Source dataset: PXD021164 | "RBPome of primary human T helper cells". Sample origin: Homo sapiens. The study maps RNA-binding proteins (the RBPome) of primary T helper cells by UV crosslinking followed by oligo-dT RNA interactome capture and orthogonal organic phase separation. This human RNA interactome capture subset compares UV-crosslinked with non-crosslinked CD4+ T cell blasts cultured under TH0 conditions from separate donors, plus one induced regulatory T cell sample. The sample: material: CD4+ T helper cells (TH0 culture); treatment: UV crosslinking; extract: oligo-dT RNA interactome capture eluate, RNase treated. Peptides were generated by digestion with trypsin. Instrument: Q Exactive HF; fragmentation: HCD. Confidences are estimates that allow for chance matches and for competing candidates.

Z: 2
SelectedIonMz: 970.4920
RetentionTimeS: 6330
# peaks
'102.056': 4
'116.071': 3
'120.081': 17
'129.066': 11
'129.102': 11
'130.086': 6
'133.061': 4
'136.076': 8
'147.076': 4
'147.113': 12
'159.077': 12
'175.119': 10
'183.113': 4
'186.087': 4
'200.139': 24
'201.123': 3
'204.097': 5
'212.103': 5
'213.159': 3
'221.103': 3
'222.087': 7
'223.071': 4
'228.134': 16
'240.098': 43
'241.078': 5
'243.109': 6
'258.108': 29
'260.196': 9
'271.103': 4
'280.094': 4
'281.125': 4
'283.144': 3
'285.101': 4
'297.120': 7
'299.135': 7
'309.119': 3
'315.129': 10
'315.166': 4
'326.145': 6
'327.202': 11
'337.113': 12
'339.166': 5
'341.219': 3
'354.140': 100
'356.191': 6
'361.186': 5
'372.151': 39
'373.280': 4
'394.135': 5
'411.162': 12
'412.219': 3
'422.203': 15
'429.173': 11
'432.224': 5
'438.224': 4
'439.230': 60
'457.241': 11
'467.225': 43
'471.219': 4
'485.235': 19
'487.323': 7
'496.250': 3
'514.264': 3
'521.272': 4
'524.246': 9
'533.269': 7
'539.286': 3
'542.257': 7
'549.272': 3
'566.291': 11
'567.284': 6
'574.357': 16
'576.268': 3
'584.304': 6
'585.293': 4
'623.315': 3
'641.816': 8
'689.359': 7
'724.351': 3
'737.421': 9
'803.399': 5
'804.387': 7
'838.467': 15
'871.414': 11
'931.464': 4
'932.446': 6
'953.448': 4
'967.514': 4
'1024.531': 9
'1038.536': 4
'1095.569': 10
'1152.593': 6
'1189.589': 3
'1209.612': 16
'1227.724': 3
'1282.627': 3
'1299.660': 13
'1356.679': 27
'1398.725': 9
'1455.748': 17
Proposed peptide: EQNIVFNAE(+57.02)TYSNLIK
Confidence: likely
Peak assignments:
a1	102.056
F immonium	120.081
y1-18	129.102
y1-17	130.086
Y immonium	136.076
y1	147.113
internal NA	186.087
internal NI-28	200.139
internal IV	213.159
internal NI	228.134
b2-18	240.098
internal QN	243.109
b2	258.108
y2	260.196
internal SNL	315.166
internal NIV	327.202
internal NLI	341.219
b3-18	354.140
internal QNI	356.191
internal VFN	361.186
b3	372.151
y3	373.280
internal VFNA	432.224
a4	457.241
b4-18	467.225
b4	485.235
y4	487.323
y9-18^2	539.286
b5-18	566.291
y5	574.357
b5	584.304
y6	737.421
y7	838.467
y8	1024.531
y9	1095.569
y10	1209.612
y11	1356.679
y12	1455.748